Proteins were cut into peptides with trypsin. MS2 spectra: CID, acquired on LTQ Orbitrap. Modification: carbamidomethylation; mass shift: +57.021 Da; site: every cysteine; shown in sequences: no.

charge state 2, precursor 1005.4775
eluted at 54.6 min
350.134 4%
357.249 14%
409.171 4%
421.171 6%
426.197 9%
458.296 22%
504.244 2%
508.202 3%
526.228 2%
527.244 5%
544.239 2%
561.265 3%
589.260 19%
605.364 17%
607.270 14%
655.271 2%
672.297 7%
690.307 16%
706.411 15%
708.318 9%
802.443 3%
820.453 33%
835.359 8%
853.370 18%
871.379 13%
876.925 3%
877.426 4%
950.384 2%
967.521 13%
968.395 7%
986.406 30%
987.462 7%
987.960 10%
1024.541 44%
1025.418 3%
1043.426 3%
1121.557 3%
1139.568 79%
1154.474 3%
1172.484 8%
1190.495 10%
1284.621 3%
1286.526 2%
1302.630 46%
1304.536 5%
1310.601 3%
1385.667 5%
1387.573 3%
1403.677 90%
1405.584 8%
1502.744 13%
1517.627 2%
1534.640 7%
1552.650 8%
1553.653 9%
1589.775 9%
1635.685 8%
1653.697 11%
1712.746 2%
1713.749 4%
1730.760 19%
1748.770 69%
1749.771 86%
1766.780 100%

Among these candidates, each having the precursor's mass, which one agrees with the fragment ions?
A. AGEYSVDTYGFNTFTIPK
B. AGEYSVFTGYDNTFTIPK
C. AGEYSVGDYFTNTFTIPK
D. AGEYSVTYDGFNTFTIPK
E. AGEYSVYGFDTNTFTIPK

D, that is, AGEYSVTYDGFNTFTIPK. b and y ions that find a matching peak: 22 for A, 18 for B, 18 for C, 26 for D and 18 for E.

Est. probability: 0.99
Assignments: y3+ 357.249 | y4+ 458.296 | y5+ 605.364 | y6+ 706.411 | y7+ 820.453 | y8+ 967.521 | y9+ 1024.541 | y10+ 1139.568 | y11+ 1302.630 | y12+ 1403.677 | y13+ 1502.744 | y14+ 1589.775 | y15++ 876.925 | b4+ 421.171 | b5+ 508.202 | b6+ 607.270 | b7+ 708.318 | b8+ 871.379 | b9+ 986.406 | b10+ 1043.426 | b11+ 1190.495 | b12+ 1304.536 | b13+ 1405.584 | b14+ 1552.650 | b15+ 1653.697 | b16+ 1766.780 | y7-H2O+ 802.443 | y10-H2O+ 1121.557 | y11-H2O+ 1284.621 | y12-H2O+ 1385.667 | b6-H2O+ 589.260 | b7-H2O+ 690.307 | b8-H2O+ 853.370 | b9-H2O+ 968.395 | b10-H2O+ 1025.418 | b11-H2O+ 1172.484 | b12-H2O+ 1286.526 | b13-H2O+ 1387.573 | b14-H2O+ 1534.640 | b15-H2O+ 1635.685 | b16-H2O+ 1748.770 | b16-NH3+ 1749.771 | GEY internal 350.134 | y15++ 13C 877.426 | b14+ 13C 1553.653